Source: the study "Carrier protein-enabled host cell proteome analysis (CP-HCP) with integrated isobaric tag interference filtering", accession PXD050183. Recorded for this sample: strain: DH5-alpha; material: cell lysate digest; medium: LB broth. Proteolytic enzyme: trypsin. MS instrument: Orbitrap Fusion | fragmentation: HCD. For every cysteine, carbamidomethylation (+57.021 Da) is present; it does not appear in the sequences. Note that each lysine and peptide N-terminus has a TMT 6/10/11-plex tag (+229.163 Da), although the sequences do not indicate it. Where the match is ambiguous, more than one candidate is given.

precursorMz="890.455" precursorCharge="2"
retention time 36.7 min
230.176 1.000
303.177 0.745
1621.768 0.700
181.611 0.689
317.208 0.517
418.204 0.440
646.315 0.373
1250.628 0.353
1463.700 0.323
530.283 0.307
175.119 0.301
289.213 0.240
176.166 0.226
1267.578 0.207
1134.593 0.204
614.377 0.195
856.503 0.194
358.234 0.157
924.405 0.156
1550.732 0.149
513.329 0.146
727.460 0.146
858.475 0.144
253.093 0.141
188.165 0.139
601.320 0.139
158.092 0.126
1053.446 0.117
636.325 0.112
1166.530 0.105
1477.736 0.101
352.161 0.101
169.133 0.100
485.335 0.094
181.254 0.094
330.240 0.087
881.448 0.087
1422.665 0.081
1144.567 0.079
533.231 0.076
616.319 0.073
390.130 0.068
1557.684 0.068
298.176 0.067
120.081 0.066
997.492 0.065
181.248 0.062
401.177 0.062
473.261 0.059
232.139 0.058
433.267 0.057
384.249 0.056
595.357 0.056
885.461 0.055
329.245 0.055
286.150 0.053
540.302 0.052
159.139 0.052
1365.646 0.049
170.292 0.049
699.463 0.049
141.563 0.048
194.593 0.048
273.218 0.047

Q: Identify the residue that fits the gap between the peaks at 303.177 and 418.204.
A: The observed gap, 115.027, agrees with the residue mass of aspartate (D), 115.027.

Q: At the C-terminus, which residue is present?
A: Arginine, written R.

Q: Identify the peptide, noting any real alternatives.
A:
1. SPVTLEYDLDDAGR	firm, 99%

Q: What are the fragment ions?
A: 158.092 y1-NH3; 175.119 y1; 232.139 y2; 286.150 y3-NH3; 298.176 PVT internal; 303.177 y3; 401.177 y4-NH3; 418.204 y4; 533.231 y5; 540.302 PVTLE internal; 614.377 b4; 646.315 y6; 699.463 a5; 727.460 b5; 856.503 b6; 881.448 precursor-H2O^2; 924.405 y8; 1053.446 y9; 1134.593 b8; 1166.530 y10; 1267.578 y11; 1463.700 y13; 1477.736 b11

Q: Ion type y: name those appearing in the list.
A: y1, y2, y3, y4, y5, y6, y8, y9, y10, y11 and y13.

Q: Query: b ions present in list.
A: b4, b5, b6, b8 and b11.

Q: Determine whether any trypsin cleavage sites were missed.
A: It has none.